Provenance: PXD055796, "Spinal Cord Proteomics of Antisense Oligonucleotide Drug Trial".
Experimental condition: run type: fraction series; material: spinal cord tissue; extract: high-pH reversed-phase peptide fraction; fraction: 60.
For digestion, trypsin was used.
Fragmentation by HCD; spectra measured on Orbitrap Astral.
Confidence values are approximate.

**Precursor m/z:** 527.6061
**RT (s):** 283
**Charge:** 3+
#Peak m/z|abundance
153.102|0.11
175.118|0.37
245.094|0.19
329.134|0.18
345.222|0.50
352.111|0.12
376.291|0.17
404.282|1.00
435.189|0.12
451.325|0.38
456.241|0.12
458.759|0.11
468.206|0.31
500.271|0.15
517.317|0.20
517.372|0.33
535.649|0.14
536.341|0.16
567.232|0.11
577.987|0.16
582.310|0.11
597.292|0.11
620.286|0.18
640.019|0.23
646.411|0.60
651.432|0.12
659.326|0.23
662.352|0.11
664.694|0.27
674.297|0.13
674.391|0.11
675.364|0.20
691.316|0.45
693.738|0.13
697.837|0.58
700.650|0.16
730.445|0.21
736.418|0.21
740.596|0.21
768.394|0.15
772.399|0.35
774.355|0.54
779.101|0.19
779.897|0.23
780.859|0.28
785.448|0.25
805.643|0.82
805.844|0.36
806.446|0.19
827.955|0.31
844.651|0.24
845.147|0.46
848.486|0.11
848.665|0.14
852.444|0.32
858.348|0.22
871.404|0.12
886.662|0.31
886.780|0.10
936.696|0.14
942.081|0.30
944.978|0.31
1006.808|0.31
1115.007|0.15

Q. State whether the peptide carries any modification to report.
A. Reportable modification: yes; a TMTpro tag on the N-terminus, oxidation on M5 and carbamidomethylation on C7.

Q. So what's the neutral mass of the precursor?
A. 1579.796 Da, from (m/z − 1.00728) × 3.

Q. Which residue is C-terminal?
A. Arginine, i.e. R.

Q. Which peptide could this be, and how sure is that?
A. [TMTpro]-VIEPM[Oxidation]AC[Carbamidomethyl]DGLR (prob. 0.99)

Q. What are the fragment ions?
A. y1 +R = 175.118, y3 +GL = 345.222, y5 +C[Carbamidomethyl]D = 620.286, y6 +A = 691.316, y8^2 +PM[Oxidation] = 468.206, b1 +[TMTpro]-V = 404.282, b2 +I = 517.372, b3 +E = 646.411, y6-17 = 674.297, y7-64 = 774.355, y8-64 = 871.404, a1 = 376.291

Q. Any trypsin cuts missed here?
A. Missed sites: 0.

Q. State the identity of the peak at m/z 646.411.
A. m/z 646.411, ion b3, the first 3 residues (VIE), charge 1+.

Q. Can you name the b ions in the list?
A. b1, b2 and b3.

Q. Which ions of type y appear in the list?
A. y1, y3, y5, y6 and y8.